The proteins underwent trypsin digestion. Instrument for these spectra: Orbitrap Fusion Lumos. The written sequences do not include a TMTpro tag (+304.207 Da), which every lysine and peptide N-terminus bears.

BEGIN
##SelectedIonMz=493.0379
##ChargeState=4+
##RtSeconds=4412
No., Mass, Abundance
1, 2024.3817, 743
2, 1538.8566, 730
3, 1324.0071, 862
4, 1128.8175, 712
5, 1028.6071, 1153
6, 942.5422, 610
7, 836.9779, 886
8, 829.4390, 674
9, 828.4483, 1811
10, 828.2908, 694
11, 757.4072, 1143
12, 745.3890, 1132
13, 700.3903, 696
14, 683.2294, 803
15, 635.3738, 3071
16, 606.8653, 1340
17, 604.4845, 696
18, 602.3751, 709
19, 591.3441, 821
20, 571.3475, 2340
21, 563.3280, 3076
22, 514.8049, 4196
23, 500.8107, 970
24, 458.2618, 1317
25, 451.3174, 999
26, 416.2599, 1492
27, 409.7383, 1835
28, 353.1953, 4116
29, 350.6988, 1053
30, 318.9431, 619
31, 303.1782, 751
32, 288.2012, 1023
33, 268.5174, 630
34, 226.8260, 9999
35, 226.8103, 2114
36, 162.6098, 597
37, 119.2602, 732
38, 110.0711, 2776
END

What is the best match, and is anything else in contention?
REDIPLLAGHFLQR (prob. 0.99)

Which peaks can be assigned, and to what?
b6(2+) = 514.8049; b3(2+) = 353.1953; y4 = 563.3280; b9(2+) = 635.3738; H immonium = 110.0711; b7(2+) = 571.3475; b4(2+) = 409.7383; y7 = 828.4483; y3 = 416.2599; b8(2+) = 606.8653; b5(2+) = 458.2618; b6 = 1028.6071; y6 = 757.4072; y5(2+) = 350.6988; y2 = 303.1782; y5 = 700.3903

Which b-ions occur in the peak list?
b3, b4, b5, b6, b7, b8 and b9.

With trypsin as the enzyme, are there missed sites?
The count is 1, after R1.

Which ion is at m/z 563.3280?
m/z 563.3280 = y4; the last 4 residues (FLQR), charge 1+.